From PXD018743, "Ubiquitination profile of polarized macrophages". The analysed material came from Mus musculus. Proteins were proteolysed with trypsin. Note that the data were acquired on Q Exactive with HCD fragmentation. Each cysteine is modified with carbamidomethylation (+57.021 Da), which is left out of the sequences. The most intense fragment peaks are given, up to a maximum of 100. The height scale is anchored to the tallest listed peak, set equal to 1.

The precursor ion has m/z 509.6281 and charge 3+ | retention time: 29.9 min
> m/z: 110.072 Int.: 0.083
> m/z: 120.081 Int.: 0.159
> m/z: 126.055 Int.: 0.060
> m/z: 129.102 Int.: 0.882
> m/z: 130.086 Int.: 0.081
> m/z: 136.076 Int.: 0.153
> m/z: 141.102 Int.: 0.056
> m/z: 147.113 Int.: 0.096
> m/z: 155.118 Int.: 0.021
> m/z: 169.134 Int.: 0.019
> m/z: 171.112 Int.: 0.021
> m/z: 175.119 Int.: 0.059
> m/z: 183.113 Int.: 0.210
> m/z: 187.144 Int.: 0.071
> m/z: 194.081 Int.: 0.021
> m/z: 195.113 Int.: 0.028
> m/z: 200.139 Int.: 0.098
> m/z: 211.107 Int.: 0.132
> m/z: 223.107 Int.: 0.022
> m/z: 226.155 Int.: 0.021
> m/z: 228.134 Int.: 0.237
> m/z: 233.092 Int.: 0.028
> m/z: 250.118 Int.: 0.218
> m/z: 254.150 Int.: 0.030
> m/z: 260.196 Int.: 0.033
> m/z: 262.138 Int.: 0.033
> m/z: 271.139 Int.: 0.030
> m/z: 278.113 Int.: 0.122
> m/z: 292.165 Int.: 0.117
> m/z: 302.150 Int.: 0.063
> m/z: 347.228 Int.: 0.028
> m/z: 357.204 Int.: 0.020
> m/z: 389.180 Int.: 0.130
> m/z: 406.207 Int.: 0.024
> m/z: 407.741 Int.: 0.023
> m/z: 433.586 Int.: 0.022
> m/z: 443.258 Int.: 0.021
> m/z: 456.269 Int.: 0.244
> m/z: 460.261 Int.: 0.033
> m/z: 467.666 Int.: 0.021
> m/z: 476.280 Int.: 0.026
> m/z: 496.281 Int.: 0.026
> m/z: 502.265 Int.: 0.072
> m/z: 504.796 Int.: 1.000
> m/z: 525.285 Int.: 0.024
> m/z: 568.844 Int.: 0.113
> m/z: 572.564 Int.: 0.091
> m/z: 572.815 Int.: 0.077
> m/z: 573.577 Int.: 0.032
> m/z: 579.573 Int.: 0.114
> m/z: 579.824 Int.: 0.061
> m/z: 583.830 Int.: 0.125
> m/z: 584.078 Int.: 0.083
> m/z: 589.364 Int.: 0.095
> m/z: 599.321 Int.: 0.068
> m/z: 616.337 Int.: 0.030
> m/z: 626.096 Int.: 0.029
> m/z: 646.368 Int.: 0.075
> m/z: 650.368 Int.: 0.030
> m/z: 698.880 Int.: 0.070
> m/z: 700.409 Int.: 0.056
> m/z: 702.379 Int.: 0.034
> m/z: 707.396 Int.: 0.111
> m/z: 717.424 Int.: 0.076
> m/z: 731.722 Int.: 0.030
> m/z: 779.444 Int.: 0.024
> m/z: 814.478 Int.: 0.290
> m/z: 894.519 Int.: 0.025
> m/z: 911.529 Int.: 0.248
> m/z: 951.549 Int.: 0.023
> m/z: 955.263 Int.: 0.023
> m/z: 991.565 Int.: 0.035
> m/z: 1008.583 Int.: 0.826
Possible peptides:
  LNYKPPPQK[GG]SLK (secure)
PTMs: a diglycine remnant of ubiquitin on K9; Chemical formula: C70H115N19O19; Intensity explained: 72%; Observed mass: 1525.862 Da; Residues whose order the peaks leave open: none
Explained peaks:
y1	147.113
y2	260.196
y3	347.228
y4	589.364
y5	717.424
y6	814.478
y6(2+)	407.741
y7	911.529
y7(2+)	456.269
y8	1008.583
y8(2+)	504.796
y9(2+)	568.844
y10(2+)	650.368
y11(2+)	707.396
b2	228.134
b6(2+)	357.204
y1-H2O	129.102
y1-NH3	130.086
y8-NH3(2+)	496.281
y11-NH3(2+)	698.880
b2-NH3	211.107
b4-NH3	502.265
b5-NH3	599.321
a2	200.139
int(PP)	195.113
int(KP)	226.155
int(NY-CO)	250.118
int(NY)	278.113
int(YK)	292.165
int(NYK)	406.207
int(K[GG]SL)	443.258
imm Y	136.076